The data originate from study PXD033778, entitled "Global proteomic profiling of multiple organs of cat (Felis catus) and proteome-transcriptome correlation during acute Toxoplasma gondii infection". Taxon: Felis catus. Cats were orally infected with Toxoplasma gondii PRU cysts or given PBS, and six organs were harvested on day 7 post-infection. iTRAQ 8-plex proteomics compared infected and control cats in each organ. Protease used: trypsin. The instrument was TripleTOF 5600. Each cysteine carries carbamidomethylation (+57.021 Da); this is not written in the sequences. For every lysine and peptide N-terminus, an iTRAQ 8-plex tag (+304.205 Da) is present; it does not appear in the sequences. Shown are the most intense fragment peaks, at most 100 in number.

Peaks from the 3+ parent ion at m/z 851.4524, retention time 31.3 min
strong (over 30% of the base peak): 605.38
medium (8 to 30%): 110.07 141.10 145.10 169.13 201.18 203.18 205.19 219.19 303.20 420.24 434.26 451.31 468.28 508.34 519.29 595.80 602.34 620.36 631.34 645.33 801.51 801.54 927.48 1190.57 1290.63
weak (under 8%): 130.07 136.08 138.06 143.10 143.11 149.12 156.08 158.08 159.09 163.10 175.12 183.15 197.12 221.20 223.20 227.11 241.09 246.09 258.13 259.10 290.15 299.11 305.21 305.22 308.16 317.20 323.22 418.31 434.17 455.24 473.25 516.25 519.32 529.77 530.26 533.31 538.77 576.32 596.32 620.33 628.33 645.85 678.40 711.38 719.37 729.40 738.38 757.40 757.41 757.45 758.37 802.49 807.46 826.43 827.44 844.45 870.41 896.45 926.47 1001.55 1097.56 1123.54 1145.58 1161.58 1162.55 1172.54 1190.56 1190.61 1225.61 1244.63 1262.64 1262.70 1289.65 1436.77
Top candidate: DVTHSTMNVFWEPVPGK (confidence 99%)
Mods: only the fixed ones; Molecular formula: C102[13C]14H178N28[15N]2O32S; Calculated mass: 2551.3355 Da; Error: -0.0 ppm; Share of listed intensity explained: 29%; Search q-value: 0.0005; Protein match: Collagen type XII alpha 1 chain (COL12A1, A0ABI7XGY5); Residues: 1576-1592; Organism: Felis catus; Precursor neutral mass: 2551.335 Da; Residues the ladder does not order: V2-T3, F10-E12, P13-V14
Peak assignments: 110.07 = imm H | 159.09 = imm W | 303.20 = y3^2 | 420.24 = b1 | 451.31 = y1 | 473.25 = b6^2 | 508.34 = y2 | 529.77 = b7-H2O^2 | 538.77 = b7^2 | 595.80 = b8^2 | 602.34 = b3-H2O | 620.36 = b3 | 645.33 = b9^2 | 757.41 = b4 | 801.51 = y5 | 826.43 = b5-H2O | 844.45 = b5 | 927.48 = b6-H2O | 1190.57 = b8 | 1289.65 = b9